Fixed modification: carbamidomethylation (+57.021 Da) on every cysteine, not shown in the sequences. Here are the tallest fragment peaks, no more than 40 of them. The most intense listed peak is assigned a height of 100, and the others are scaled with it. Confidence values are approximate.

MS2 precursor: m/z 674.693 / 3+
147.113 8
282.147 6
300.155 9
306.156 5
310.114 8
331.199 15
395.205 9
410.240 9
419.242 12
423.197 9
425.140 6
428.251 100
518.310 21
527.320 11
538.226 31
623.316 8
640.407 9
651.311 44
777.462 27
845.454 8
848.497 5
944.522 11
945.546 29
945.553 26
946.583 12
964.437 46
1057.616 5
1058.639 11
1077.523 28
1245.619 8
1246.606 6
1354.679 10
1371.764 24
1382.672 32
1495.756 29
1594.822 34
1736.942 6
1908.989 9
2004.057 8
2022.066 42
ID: IDGHDLPSELPAHLVPPSK
Match probability: 0.99
Mods: none
Explained intensity: 88%
Bond coverage: 14 of 18
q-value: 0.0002
Protein match: EH domain-containing protein 3 (LOC113499725, A0A7E5W7A8)
Residues: 512-530
Organism: Trichoplusia ni
Annotated peaks: 428.251 y4 | 964.437 b9 | 651.311 b6 | 2022.066 p | 1594.822 b15 | 1382.672 b13 | 538.226 b5 | 1495.756 b14 | 1077.523 b10 | 777.462 y7 | 945.553 y9 | 1371.764 y13 | 518.310 int PAHLV | 331.199 y3 | 419.242 int LPAH | 527.320 y5 | 1058.639 y10 | 1354.679 a13 | 395.205 a4 | 1908.989 y18 | 423.197 b4 | 640.407 y6 | 410.240 y4-H2O | 1245.619 b12 | 147.113 y1 | 310.114 int DGH | 623.316 b12 2+ | 425.140 int DGHD | 282.147 int PPS | 1736.942 y16 | 848.497 y8 | 306.156 int PAH

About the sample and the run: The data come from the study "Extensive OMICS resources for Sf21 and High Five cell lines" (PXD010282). The study's record names Spodoptera frugiperda and Trichoplusia ni. Recorded for this sample: strain: High Five; material: cells; extract: tryptic peptides, high pH reversed-phase prefractionated; method: MaxQuant Andromeda peak list, HCD FTMS. Enzyme: trypsin. Peaks come from MaxQuant's processed lists, in which most multiply charged fragments are given as 1+.